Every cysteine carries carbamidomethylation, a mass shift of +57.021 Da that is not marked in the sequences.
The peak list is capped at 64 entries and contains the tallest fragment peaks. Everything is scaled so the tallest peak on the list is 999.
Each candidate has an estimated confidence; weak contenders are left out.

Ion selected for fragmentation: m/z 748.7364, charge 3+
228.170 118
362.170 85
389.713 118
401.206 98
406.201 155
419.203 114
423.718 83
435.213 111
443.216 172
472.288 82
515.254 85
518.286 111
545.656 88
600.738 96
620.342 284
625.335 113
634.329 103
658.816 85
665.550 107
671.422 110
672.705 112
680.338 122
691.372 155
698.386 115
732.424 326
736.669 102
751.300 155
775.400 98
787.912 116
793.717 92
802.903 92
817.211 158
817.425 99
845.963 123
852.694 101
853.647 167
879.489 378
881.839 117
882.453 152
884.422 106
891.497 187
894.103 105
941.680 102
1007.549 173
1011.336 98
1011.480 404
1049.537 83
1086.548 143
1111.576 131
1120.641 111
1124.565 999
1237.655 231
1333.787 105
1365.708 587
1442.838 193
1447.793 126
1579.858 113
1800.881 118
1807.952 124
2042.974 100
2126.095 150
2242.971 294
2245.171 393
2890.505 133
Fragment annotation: y7 = 732.424; y8 +F = 879.489; y9 +Q = 1007.549; y10 +L = 1120.641; b8 = 1011.480; b9 +L = 1124.565; b10 +L = 1237.655; b11 +Q = 1365.708; b18++ = 1049.537
Hits:
* GRDHLM[+15.9949]WVLLQFISGSIQK [high, 90%]
Mods: oxidation on M6 | Monoisotopic mass: 2243.1885 Da | Intensity explained: 32% | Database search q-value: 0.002 | Source protein: Mediator of RNA polymerase II transcription subunit 23 (Med23, Q80YQ2) | Observed mass: 2243.187 Da

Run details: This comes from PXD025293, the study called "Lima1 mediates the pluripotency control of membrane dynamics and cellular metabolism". Organism of origin: Mus musculus. The study examines the role of Lima1 in mouse embryos and pluripotent stem cells, including its control by the naive pluripotency circuit and its function in membrane blebbing and mitochondrial energetics. This proteomics dataset identifies potential Lima1 interactors by proximity-dependent biotinylation followed by enrichment of biotinylated peptides. Peptides were generated by digestion with trypsin. Instrument | timsTOF Pro. Where isotope peaks gave a fragment's charge, it was converted to its singly charged m/z.